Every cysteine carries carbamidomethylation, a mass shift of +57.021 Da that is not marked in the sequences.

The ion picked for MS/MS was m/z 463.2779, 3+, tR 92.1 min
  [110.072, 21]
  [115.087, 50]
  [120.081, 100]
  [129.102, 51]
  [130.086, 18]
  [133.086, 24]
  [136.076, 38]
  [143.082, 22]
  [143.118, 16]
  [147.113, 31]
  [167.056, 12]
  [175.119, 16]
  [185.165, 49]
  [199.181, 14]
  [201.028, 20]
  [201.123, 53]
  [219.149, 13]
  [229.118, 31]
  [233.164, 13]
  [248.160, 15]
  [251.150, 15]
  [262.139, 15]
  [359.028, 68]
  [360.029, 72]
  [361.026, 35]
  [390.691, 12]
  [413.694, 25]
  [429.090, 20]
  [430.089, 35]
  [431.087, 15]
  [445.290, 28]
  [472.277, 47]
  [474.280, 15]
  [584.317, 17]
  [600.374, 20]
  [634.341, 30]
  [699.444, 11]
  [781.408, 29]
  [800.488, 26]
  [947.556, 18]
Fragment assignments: Imm-F (120.081), y1-H2O (129.102), y1-NH3 (130.086), y1 (147.113), a2 (185.165), y2 (262.139), y4 (472.277), y8++ (474.280), y5 (600.374), y6 (699.444), y7 (800.488), y8 (947.556)
Peptide: VLDLFTVKPIDK
Confidence: firm
Formula: C66H110N14O18
Calculated mass: 1386.8123 Da
Error: -0.3 ppm
Matched intensity: 35%
Bond coverage: 7 of 11
Stretches of unproven order: V1-L4, P9-I10

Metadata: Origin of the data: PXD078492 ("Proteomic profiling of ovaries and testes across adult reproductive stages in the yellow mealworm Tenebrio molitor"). Sample species: Tenebrio molitor. Recorded for this sample: material: ovary; time: 1 days post-eclosion. The proteins had been digested by trypsin. Instrument: Q Exactive HF (fragmentation by HCD).